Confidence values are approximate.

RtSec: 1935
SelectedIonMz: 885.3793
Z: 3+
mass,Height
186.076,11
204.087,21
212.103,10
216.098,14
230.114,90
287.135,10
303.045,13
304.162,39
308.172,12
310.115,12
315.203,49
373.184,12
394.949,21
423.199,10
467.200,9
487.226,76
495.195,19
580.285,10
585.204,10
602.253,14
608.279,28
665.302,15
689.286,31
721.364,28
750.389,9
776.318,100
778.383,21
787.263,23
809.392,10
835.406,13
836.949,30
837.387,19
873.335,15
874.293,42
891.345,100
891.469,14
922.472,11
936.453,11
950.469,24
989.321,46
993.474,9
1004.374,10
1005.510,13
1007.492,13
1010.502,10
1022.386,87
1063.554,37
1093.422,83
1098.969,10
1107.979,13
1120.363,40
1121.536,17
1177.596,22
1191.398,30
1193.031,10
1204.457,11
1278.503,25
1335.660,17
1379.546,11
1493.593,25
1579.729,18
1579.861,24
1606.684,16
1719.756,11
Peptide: TAGINADGHLINTGQAMDSSDNS[+79.9663]ER [99%]
Modified residues: phosphorylation on S23; Molecular formula: C101H165N34O46PS; Intensity explained: 69%; Cleavages seen: 13 of 24; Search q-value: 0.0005; Species: Homo sapiens; Observed mass: 2653.116 Da; Residues the ladder does not order: T1-G3, I4-H9, T13-G14, S20-D21, N22-S23, E24-R25
Marked peaks:
b3-H2O 212.103
internal NT 216.098
b3 230.114
y2-NH3 287.135
y2 304.162
internal GHL 308.172
internal DGH 310.115
y3-H3PO4 373.184
internal DGHL 423.199
y4-H3PO4 487.226
y4 585.204
y5-H3PO4 602.253
y6-H3PO4 689.286
y7-H3PO4 776.318
y6 787.263
a9 809.392
b9 837.387
y7 874.293
y8-H3PO4 891.345
a10 922.472
b10 950.469
y8 989.321
y9-H3PO4 1022.386
b11 1063.554
y10-H3PO4 1093.422
y9 1120.363
b12 1177.596
y10 1191.398
y12-H3PO4 1278.503
b14 1335.660
y13-H3PO4 1379.546
y14-H3PO4 1493.593
y15-H3PO4 1606.684
y16-H3PO4 1719.756

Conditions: Species of origin: Homo sapiens. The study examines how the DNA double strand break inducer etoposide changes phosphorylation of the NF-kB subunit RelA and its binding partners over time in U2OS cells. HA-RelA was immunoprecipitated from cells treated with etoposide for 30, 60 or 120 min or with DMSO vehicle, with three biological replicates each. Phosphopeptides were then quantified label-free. The sample: strain: U2OS; material: cells; genotype: stable HA-RelA expression; treatment: etoposide; dose: 50 µM; time: 60 min; medium: DMEM with 10% FBS; extract: anti-HA RelA immunoprecipitation, TiO2 phosphopeptide enrichment. Proteolytic enzyme: trypsin. Fragment spectra were generated by HCD and measured on Q Exactive HF.